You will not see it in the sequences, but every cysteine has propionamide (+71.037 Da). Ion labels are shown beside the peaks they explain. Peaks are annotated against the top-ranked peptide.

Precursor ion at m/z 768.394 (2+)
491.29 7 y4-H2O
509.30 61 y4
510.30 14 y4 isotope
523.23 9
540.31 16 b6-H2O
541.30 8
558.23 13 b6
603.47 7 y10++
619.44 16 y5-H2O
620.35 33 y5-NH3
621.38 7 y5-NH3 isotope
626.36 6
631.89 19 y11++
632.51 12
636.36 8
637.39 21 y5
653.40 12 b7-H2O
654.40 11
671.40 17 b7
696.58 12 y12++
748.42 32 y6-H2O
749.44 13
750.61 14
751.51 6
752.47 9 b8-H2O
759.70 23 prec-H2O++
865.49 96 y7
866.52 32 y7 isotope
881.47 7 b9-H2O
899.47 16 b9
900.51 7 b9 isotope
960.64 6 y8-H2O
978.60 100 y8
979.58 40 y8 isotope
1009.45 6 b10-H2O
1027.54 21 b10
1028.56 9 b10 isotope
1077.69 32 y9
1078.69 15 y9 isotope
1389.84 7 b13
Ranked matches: {"GSEGQVIVEQPQHK": "very strong, 99%"}
Molecular formula: C65H106N20O23
Intensity explained: 89%
Order taken from the database: G1-S2, V8-E9, P11-H13

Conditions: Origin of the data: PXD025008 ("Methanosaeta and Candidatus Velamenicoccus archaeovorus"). Sample details: run type: fraction series; organism: Methanosaeta and Candidatus Velamenicoccus archaeovorus (enrichment culture); material: cells; medium: methanogenic medium with limonene as carbon source; extract: 10 000 S pellet (10kS cells); fraction: gel slice 10. Proteolysis was carried out with trypsin. Mass spectrometer: LTQ Orbitrap Velos. Fragmentation method: CID. Fragments were measured at unit resolution, so match them within 0.5 m/z.